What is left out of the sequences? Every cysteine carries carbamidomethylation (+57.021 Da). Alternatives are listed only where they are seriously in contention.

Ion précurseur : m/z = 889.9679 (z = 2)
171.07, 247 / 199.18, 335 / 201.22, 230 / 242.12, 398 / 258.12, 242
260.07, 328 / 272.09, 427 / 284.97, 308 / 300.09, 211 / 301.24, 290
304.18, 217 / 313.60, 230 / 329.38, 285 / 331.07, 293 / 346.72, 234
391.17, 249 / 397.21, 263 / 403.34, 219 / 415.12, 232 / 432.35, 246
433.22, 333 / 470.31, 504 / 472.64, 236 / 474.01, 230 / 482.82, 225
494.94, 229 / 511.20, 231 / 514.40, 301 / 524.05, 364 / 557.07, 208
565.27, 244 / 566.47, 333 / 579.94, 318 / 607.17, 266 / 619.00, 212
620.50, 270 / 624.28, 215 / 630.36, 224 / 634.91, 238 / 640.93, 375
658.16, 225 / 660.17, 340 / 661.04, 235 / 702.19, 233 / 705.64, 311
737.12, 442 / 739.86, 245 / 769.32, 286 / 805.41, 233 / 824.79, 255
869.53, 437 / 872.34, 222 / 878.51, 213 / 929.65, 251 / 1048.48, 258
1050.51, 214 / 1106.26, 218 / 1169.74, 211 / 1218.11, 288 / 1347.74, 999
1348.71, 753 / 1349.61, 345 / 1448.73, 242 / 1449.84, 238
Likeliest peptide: STAATPSDVASLATAIFR
Reliability: probable
Modifications: none
Formula: C77H127N21O27
Precursor error: +0.1 ppm
Intensity explained: 26%
Backbone bonds with an ion: 6 of 17
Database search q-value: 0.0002
Taxon: Mus musculus
Neutral mass: 1777.921 Da
Residues whose order the peaks leave open: S1-A3, P6-D8, V9-A10, S11-A13, T14-R18
Peak labels:
ion	m/z
y5	607.17
y8	878.51
y10	1048.48
y13	1347.74
y14	1448.73
b3	260.07
b4	331.07
b5	432.35
y2-H2O	304.18
b2-H2O	171.07
b3-H2O	242.12
b6-H2O	511.20
y13 13C	1348.71
y14 13C	1449.84

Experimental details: Sample: Mus musculus. Peptides were produced with trypsin as the protease. Fragments were measured at unit resolution, so match them within 0.5 m/z.